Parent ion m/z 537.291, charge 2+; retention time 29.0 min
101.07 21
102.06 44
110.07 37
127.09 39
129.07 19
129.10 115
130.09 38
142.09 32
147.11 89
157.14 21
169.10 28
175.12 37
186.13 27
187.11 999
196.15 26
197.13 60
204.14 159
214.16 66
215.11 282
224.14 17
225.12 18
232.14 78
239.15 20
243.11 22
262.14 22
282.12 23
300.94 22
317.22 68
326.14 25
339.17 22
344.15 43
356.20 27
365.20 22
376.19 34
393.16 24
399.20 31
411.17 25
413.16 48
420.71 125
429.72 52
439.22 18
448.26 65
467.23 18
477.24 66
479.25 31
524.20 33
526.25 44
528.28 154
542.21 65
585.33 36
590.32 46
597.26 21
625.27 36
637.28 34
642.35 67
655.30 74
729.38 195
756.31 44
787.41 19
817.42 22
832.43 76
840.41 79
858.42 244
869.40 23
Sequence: QINQLTNDK
Posterior probability: 0.99
Other contenders: n/a
Modifications: none | Formula: C44H76N14O17 | Theoretical neutral mass: 1072.5513 Da | Intensity explained: 19% | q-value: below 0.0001 | From protein: Chromosome partition protein Smc (smc, A0A9Q3SZ95) | Residues: 338-346 | Organism: Leuconostoc gasicomitatum | Order not fixed by the main ion series: Q1-I2
Peak annotations: {"y1": 147.11, "y2": 262.14, "y3": 376.19, "y4": 477.24, "y5": 590.32, "y7": 832.43, "b3": 356.20, "y1-18": 129.10, "y1-17": 130.09, "b2-18": 224.14, "b2-17": 225.12, "b3-17": 339.17, "b4-17": 467.23, "a1": 101.07, "a2": 214.16, "prec-18^2": 528.28}
Probable co-eluting peptide: DVESGHMIGK (2+), giving y2 204.14, b2 215.11, y3 317.22, b3 344.15, y4 448.26, y5 585.33, b6 625.27, y6 642.35, y7 729.38, b7 756.31, y8 858.42, b8 869.40

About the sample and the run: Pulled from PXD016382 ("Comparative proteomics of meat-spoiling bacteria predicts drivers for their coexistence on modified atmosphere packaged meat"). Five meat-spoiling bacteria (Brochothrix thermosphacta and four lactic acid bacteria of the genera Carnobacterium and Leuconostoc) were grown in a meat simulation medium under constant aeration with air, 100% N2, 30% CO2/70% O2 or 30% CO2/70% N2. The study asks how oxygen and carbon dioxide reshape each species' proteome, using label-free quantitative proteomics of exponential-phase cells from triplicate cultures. Recorded for this sample: material: bacterial cells; medium: meat simulation medium; time: exponential growth phase. The protease here was trypsin. The instrument in this experiment was Q Exactive HF-X; ions were fragmented by HCD.